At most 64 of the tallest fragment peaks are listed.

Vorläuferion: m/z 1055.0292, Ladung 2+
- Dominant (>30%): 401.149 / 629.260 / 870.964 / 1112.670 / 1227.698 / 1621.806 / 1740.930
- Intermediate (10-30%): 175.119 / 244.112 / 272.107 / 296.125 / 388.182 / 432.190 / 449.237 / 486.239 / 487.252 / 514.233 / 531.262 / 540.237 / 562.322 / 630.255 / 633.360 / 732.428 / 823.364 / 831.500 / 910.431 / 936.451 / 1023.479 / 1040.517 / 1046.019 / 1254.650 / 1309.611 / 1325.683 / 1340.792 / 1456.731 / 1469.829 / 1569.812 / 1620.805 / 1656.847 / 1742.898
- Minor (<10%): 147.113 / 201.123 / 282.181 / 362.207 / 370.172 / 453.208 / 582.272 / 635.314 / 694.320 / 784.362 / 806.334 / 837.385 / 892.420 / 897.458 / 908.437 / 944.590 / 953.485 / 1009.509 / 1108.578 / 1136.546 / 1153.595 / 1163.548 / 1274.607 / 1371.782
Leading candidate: DSLHSLMATLSSSNPFFVR
Estimated confidence: 99%
PTMs: none | Formula: C93H145N25O29S | Monoisotopic mass: 2108.0361 Da | Precursor error: +3.7 ppm | From protein: Unconventional myosin-X (MYO10, Q9HD67) | Position in protein: 617-635 | Precursor neutral mass: 2108.044 Da
Matched peaks:
mz,ion
175.119,y1
453.208,b4
540.237,b5
635.314,b6-H2O
784.362,b7
837.385,b8-H2O
897.458,y16²⁺
936.451,y8-NH3
953.485,y8
1023.479,y9-NH3
1040.517,y9
1046.019,prec-H2O²⁺
1153.595,y10
1254.650,y11
1325.683,y12
1456.731,y13
1569.812,y14
1656.847,y15

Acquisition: The sample originates from Homo sapiens. The proteins were cleaved with trypsin. MS2 spectra: HCD, acquired on Q Exactive HF.